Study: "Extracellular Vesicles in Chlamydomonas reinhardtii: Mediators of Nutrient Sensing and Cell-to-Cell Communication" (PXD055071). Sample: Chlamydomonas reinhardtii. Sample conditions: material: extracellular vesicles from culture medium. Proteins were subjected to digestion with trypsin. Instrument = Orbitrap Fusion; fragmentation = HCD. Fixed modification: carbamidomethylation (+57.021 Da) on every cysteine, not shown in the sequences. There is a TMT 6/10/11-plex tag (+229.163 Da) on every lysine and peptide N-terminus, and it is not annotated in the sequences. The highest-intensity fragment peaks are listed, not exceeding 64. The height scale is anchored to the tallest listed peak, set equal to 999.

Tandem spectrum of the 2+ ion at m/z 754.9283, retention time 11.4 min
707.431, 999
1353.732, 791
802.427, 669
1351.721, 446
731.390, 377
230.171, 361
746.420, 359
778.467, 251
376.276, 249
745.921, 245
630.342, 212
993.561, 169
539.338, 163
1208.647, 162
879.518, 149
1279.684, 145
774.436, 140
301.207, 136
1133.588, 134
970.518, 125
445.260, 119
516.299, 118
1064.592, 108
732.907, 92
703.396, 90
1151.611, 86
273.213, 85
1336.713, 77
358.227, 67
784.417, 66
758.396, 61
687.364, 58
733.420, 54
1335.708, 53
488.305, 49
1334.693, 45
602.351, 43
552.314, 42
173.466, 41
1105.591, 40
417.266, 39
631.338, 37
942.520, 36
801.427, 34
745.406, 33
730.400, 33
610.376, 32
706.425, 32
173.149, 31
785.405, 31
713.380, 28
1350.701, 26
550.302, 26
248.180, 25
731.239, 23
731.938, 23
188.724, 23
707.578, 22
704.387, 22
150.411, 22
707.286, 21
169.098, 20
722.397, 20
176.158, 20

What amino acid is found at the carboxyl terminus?
Lysine (K)

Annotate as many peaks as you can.
169.098 is int(AP), 230.171 is whole tag, 273.213 is a1, 301.207 is b1, 358.227 is b2, 376.276 is y1, 417.266 is a3, 445.260 is b3, 488.305 is a4, 516.299 is b4, 539.338 is y2, 610.376 is y3, 630.342 is b5, 703.396 is a6, 707.431 is y4, 713.380 is b6-H2O, 731.390 is b6, 745.921 is prec-H2O²⁺, 746.420 is prec-NH3²⁺, 774.436 is a7, 778.467 is y5, 784.417 is b7-H2O, 785.405 is b7-NH3, 802.427 is b7, 879.518 is y6, 942.520 is a9, 970.518 is b9, 993.561 is y7, 1064.592 is y8, 1105.591 is a10, 1133.588 is b10, 1208.647 is y10

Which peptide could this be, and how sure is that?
{"AGSANTAPAYK": "99%"}